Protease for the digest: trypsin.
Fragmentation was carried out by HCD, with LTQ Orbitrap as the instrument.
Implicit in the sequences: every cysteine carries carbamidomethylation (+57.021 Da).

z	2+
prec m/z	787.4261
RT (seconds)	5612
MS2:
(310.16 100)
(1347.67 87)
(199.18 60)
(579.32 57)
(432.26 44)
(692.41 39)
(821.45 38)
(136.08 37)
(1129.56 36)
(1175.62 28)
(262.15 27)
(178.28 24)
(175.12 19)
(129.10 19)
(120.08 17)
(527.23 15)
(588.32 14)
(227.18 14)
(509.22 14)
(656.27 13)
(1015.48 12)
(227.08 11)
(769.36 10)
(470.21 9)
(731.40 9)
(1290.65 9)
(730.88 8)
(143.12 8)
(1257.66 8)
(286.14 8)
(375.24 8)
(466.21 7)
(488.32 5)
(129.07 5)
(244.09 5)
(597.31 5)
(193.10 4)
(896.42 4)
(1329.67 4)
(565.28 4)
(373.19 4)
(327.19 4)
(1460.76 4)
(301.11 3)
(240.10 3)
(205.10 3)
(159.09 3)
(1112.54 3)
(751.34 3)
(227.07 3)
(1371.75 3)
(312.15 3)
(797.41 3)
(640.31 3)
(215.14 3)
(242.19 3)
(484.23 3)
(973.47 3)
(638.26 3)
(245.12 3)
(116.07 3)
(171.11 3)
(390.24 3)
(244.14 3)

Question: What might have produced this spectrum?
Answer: IIGDK[+226.0776]EIFGISR
Match confidence: strong, 90%

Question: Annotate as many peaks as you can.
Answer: 120.08 -> immonium F, 143.12 -> IG-CO internal, 171.11 -> IG internal, 175.12 -> y(1), 199.18 -> a(2), 205.10 -> FG internal, 227.18 -> b(2), 244.14 -> y(2)-H2O, 245.12 -> y(2)-NH3, 262.15 -> y(2), 286.14 -> IGD internal, 375.24 -> y(3), 432.26 -> y(4), 466.21 -> K[+226.0776]E-H2O internal, 470.21 -> DK[+226.0776] internal, 484.23 -> K[+226.0776]E internal, 527.23 -> GDK[+226.0776] internal, 579.32 -> y(5), 588.32 -> y(8)++, 597.31 -> K[+226.0776]EI internal, 640.31 -> IGDK[+226.0776] internal, 656.27 -> GDK[+226.0776]E internal, 692.41 -> y(6), 730.88 -> y(11)++, 821.45 -> y(7), 1175.62 -> y(8), 1290.65 -> y(9), 1329.67 -> y(10)-H2O, 1347.67 -> y(10), 1460.76 -> y(11)

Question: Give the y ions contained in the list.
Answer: y1, y2, y3, y4, y5, y6, y7, y8, y9, y10 and y11.